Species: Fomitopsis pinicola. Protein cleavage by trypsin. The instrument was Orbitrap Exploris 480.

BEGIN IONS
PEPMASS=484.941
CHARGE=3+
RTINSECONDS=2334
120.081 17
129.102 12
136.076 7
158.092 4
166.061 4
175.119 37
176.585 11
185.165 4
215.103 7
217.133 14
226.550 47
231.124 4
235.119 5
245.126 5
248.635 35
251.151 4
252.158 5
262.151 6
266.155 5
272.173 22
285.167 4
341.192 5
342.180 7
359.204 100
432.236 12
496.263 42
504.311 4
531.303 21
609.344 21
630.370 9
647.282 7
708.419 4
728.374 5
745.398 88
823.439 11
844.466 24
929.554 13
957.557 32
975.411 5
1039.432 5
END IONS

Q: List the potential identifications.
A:
1) RQFVVDVLHPSR	almost certain, 99%

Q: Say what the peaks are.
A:
120.081: immonium F
158.092: y1-NH3
175.119: y1
215.103: internal VD
235.119: internal HP
245.126: y2-NH3
248.635: y4++
251.151: internal LH
262.151: y2
266.155: b4++
285.167: b2
341.192: y3-H2O
342.180: y3-NH3
359.204: y3
432.236: b3
496.263: y4
531.303: b4
609.344: y5
630.370: b5
708.419: y6
728.374: b6-NH3
745.398: b6
823.439: y7
844.466: b7
929.554: a8
957.557: b8

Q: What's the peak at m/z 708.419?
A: What appears at m/z 708.419 is y6, namely the last 6 residues (VLHPSR), charge 1+.

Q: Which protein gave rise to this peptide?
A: 40S ribosomal protein S24 (DAEQUDRAFT_149, A0A165UAM8, Daedalea quercina), residues 24 to 35 (shared; other genes: 1).